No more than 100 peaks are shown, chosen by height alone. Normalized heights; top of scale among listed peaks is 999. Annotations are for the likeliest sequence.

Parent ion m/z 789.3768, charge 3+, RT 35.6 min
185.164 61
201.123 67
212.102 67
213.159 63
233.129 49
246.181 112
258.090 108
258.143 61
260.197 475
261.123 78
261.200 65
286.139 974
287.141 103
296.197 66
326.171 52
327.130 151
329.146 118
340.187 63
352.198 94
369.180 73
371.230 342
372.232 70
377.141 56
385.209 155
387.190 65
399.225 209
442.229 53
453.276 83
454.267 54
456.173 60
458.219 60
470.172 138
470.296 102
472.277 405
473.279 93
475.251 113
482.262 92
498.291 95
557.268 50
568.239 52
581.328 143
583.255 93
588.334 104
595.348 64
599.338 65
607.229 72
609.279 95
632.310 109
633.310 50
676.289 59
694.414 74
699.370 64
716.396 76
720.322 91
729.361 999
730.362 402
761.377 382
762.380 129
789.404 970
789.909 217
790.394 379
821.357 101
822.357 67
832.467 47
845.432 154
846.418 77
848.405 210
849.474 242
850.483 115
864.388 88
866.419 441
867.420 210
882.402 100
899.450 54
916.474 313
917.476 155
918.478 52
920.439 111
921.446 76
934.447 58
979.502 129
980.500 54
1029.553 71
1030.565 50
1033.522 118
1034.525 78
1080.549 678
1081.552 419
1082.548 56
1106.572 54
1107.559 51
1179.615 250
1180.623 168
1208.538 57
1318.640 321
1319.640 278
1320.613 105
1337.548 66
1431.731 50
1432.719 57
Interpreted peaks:
* 246.18 = y2
* 458.22 = y4-NH3
* 475.25 = y4
* 557.27 = b5-H2O
* 588.33 = y5
* 699.37 = y6-NH3
* 716.40 = y6
* 720.32 = b6-H2O
* 845.43 = y7
* 864.39 = b8-H2O
* 882.40 = b8
* 899.45 = y8-NH3
* 916.47 = y8
* 917.48 = y8 M+1
* 918.48 = y8 M+2
* 1029.55 = y9
* 1030.57 = y9 M+1
* 1208.54 = b11
* 1337.55 = b12
Top hit: EGKPYYGSPNDEIAEQINDVK - 90%
Calculated monoisotopic mass: 2365.1074 Da; Precursor mass error: +0.5 ppm; Share of listed intensity explained: 12%; Cleavages seen: 9 of 20; Protein match: DNA topoisomerase 2 (TOP2, P06786); Organism: Saccharomyces cerevisiae; Observed mass: 2365.109 Da; Order not fixed by the main ion series: E1-S8, P9-D11, N18-D19, V20-K21

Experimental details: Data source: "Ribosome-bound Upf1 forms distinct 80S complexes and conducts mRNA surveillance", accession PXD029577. Species: Saccharomyces cerevisiae. The digesting enzyme was trypsin.